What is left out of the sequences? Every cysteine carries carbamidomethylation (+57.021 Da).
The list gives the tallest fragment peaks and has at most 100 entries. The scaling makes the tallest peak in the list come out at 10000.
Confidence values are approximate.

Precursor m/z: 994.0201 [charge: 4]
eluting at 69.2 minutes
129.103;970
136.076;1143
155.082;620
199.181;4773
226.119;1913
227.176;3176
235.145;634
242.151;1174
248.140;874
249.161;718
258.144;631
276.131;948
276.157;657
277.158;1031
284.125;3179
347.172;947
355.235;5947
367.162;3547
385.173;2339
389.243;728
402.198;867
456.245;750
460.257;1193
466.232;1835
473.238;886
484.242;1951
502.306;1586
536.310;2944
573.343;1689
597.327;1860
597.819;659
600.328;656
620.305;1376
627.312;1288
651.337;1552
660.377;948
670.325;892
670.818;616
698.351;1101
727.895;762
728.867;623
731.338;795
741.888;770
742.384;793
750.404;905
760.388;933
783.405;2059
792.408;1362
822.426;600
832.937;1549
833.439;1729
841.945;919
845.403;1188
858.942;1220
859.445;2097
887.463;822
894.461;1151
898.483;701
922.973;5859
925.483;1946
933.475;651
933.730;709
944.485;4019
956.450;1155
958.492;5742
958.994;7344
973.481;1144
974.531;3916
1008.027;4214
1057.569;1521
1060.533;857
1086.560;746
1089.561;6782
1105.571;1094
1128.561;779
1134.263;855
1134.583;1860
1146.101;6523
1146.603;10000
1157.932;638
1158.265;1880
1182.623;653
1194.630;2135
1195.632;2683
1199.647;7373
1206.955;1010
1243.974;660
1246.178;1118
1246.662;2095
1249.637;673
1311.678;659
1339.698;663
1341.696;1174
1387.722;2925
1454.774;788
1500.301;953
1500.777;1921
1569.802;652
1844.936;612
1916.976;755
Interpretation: IIQFASGKEPQPGETVIYVAGAFDLFHIGHVDFLEK
Conf.: 0.99
PTMs: none | Chemical formula: C187H278N44O52 | Error: +1.3 ppm | Intensity explained: 80% | Residues the ladder does not order: G7-E9, P10-Q11, P12-E14, E35-K36
Interpreted peaks: 276.157: y(2) +EK; 389.243: y(3) +L; 536.310: y(4) +F; 651.337: y(5) +D; 750.404: y(6) +V; 887.463: y(7) +H; 944.485: y(8) +G; 1057.569: y(9) +I; 1194.630: y(10) +H; 597.819: y(10) 2+; 1341.696: y(11) +F; 1454.774: y(12) +L; 727.895: y(12) 2+; 1569.802: y(13) +D; 858.942: y(14) 2+ +F; 894.461: y(15) 2+ +A; 1844.936: y(16) +G; 922.973: y(16) 2+; 958.492: y(17) 2+ +A; 1008.027: y(18) 2+ +V; 1089.561: y(19) 2+ +Y; 1146.101: y(20) 2+ +I; 1195.632: y(21) 2+ +V; 1387.722: y(25) 2+; 925.483: y(25) 3+; 1134.263: y(31) 3+; 1157.932: y(32) 3+ +A; 1206.955: y(33) 3+ +F; 1249.637: y(34) 3+ +Q; 227.176: b(2) +II; 355.235: b(3) +Q; 502.306: b(4) +F; 573.343: b(5) +A; 660.377: b(6) +S; 974.531: b(9) +GKE; 1199.647: b(11) +PQ; 600.328: b(11) 2+; 741.888: b(14) 2+ +PGE; 792.408: b(15) 2+ +T; 841.945: b(16) 2+ +V; 898.483: b(17) 2+ +I; 1146.603: b(32) 3+; 129.103: y(1)-H2O; 258.144: y(2)-H2O; 1182.623: b(11)-NH3; 783.405: b(15)-H2O 2+; 832.937: b(16)-H2O 2+; 833.439: b(16)-NH3 2+; 199.181: a(2); 155.082: PG internal; 226.119: PQ internal; 242.151: IQ internal; 249.161: IY-CO internal; 277.158: IY internal; 284.125: PGE internal; 347.172: QFA internal; 385.173: PGET internal; 402.198: SGKE internal; 460.257: IQFA internal; 484.242: PGETV internal; 597.327: PGETVI internal; 136.076: imm Y; 742.384: b(14) 2+ isotope; 859.445: y(14) 2+ isotope; 958.994: y(17) 2+ isotope; 1158.265: y(32) 3+ isotope

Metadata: The sample was prepared from Homo sapiens. Digest: trypsin. Fragmentation technique: HCD.